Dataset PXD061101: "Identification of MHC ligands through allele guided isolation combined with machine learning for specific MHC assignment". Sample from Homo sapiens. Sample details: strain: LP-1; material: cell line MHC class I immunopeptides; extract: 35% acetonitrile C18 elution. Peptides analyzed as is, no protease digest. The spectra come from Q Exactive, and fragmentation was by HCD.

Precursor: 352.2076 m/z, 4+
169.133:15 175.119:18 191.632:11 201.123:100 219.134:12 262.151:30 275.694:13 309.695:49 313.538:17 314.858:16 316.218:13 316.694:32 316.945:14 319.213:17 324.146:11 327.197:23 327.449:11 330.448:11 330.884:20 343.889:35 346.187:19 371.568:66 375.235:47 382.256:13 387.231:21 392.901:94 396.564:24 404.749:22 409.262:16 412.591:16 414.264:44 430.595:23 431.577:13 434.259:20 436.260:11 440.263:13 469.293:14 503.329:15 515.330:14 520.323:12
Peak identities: 219.134 y(2) +SL; 440.263 y(11) 3+; 330.448 y(11) 4+; 469.293 b(4); 396.564 b(10) 3+; 201.123 y(2)-H2O
Candidate peptides:
1) SPRKPVAKWHSL | 0.45
Neutral mass: 1404.801 Da